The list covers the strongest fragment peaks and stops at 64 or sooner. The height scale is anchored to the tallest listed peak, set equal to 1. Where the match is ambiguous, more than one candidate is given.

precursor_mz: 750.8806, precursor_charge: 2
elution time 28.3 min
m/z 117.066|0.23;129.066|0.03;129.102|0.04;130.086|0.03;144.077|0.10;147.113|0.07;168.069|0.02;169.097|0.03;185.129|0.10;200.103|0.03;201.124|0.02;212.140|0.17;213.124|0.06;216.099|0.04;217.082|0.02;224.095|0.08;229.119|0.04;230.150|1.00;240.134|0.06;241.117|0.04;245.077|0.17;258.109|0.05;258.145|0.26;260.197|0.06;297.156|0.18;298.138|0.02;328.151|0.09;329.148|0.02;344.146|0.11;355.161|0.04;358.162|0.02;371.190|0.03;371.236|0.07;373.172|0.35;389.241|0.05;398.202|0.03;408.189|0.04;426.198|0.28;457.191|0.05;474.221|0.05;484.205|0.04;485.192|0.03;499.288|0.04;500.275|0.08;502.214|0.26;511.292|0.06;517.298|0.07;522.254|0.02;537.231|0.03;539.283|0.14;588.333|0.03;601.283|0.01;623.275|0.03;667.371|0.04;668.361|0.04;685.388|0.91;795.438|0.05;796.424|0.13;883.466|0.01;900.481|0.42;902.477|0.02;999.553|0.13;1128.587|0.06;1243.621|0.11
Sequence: [Carbamidomethyl]-SLDEVSQPAQELK
Match confidence: likely
Measured neutral mass: 1499.747 Da
Matched peaks:
a1: 117.066
y1-H2O: 129.102
y1-NH3: 130.086
y1: 147.113
internal PA: 169.097
internal AQ: 200.103
internal LD-CO: 201.124
internal SQ: 216.099
internal DE-CO: 217.082
internal LD: 229.119
a2: 230.150
b2-H2O: 240.134
internal DE: 245.077
internal QE: 258.109
b2: 258.145
y2: 260.197
internal QPA: 297.156
internal AQE: 329.148
internal DEV: 344.146
b3-H2O: 355.161
internal LDE: 358.162
internal QEL: 371.190
b3: 373.172
y3: 389.241
internal PAQE: 426.198
a4: 474.221
b4-H2O: 484.205
y4-H2O: 499.288
y9++: 500.275
b4: 502.214
y4: 517.298
internal PAQEL: 539.283
y5: 588.333
b5: 601.283
y6-H2O: 667.371
y6-NH3: 668.361
y6: 685.388
y7-H2O: 795.438
y7-NH3: 796.424
y8: 900.481
y9: 999.553
y10: 1128.587
y11: 1243.621

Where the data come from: Species of origin: Mus musculus. Cartilage digested with hyaluronidase and collagenase, sequential 1 M NaCl then guanidine HCl extraction, SDS-PAGE and trypsin digestion; label-free LC-MS/MS on Q Exactive HF with open search for oxidative PTMs. Experimental condition: strain: C57BL/6; material: knee joint cartilage; health: osteoarthritis (anterior cruciate ligament transection). The proteins had been digested by trypsin. Instrument for these spectra: Q Exactive HF.